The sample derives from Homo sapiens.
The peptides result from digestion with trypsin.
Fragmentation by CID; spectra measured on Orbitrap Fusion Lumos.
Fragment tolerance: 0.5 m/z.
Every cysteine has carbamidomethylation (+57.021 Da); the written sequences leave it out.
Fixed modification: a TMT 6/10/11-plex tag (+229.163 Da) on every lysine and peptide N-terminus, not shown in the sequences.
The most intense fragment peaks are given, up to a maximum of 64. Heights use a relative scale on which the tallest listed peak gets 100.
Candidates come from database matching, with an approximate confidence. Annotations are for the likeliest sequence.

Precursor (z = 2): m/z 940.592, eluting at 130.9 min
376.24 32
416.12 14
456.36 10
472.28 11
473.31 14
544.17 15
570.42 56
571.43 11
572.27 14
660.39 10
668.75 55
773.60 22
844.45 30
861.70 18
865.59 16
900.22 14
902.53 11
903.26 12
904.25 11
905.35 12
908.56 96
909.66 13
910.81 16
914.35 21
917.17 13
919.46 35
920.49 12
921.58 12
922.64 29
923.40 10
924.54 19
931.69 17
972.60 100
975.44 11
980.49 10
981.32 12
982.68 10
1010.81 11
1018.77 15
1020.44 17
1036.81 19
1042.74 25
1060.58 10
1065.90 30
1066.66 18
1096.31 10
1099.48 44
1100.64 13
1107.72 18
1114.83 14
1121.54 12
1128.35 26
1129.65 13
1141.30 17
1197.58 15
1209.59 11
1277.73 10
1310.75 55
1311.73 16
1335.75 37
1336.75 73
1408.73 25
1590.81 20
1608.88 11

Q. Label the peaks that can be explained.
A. y1 +K (376.24); y2 +P (473.31); y3 +P (570.42); y6 +PQL (908.56); y8 +AQ (1107.72); y10 +GI (1277.73); b2 +LL (456.36); b4 +FG (660.39); b5 +I (773.60); b6 +A (844.45); b7 +Q (972.60); b9 +PQ (1197.58); b10 +L (1310.75); p-H2O^2 (931.69); y3 iso1 (571.43); y6 iso1 (909.66); b10 iso1 (1311.73)

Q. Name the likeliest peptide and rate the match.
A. LLFGIAQPQLPPK
Match confidence: 0.99